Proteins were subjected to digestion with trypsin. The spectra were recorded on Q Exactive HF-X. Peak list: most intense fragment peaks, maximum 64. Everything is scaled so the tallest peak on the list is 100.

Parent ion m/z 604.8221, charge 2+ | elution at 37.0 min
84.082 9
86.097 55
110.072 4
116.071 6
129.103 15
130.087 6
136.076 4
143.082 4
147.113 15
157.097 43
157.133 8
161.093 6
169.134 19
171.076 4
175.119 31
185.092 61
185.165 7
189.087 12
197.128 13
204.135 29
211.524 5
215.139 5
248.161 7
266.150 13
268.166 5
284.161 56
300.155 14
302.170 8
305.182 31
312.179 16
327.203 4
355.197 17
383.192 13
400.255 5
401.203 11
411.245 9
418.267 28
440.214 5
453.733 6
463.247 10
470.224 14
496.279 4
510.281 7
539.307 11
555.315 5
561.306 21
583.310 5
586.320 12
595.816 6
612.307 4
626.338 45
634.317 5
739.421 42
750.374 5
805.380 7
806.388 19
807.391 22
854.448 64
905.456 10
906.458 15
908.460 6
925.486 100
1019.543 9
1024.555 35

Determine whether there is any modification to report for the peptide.
Yes, deamidation on N5.

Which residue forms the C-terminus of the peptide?
R, arginine.

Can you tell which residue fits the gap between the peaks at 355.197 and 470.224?
Subtraction gives 115.027, which matches the residue mass of asparagine (N) with deamidation (115.027).

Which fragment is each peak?
86.097 immonium L/I, 110.072 immonium H, 157.097 a2, 169.134 int PV-CO, 175.119 y1, 185.092 b2, 197.128 int PV, 266.150 b3-H2O, 268.166 int PVA, 284.161 b3, 300.155 int AN[Deamidated]L, 312.179 y2, 327.203 a4, 355.197 b4, 383.192 int PVAN[Deamidated], 411.245 y3, 463.247 y8^2+, 470.224 b5, 496.279 int PVAN[Deamidated]L, 539.307 y4, 555.315 a6, 561.306 y10^2+, 583.310 b6, 595.816 p-H2O^2+, 626.338 y5, 739.421 y6, 854.448 y7, 908.460 y8-NH3, 925.486 y8, 1024.555 y9

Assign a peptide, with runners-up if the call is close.
SPVAN[Deamidated]LSQVHR
Match probability: 99%